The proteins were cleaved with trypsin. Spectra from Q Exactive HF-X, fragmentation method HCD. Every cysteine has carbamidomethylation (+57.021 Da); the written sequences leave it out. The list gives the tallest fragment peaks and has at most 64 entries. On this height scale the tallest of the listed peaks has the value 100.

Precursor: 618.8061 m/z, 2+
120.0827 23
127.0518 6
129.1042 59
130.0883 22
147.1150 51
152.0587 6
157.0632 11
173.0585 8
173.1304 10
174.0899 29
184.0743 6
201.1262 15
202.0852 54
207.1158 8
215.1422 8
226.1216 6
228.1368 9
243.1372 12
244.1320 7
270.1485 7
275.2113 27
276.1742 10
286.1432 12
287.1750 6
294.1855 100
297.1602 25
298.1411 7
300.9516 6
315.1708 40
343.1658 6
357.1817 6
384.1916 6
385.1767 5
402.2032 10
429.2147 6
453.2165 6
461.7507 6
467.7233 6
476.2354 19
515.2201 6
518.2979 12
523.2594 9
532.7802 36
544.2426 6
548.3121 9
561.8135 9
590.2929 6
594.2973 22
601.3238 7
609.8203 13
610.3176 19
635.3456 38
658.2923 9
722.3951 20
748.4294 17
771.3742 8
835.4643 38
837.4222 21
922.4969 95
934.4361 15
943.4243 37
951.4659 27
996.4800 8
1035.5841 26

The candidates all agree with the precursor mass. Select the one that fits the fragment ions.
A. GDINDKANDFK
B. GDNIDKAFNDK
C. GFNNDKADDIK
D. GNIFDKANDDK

A (GDINDKANDFK). The b and y ion matches total 13 for A, 8 for B, 2 for C and 2 for D.

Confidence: 0.99
Fragment annotation: y2 at 294.1855, y1-18 at 129.1042, y1 at 147.1150, b9 at 943.4243, y9^2 at 532.7802, y8 at 951.4659, imm(F) at 120.0827, y5 at 594.2973, y1-17 at 130.0883, y7 at 837.4222, y6 at 722.3951, y8^2 at 476.2354, y8-17 at 934.4361, b3 at 286.1432, y2-18 at 276.1742, y4 at 523.2594, b2 at 173.0585, int DIN at 343.1658, int NDKA at 429.2147, y10^2 at 590.2929, y8-17^2 at 467.7233, b5 at 515.2201
Apparently also in the isolation window: NSLSSISSADKK/2 at m/z 618.84, with b2 at 202.0852, y2 at 275.2113, b3 at 315.1708, b4 at 402.2032, y5 at 548.3121, y6 at 635.3456, y7 at 748.4294, y8 at 835.4643, y9 at 922.4969, y10 at 1035.5841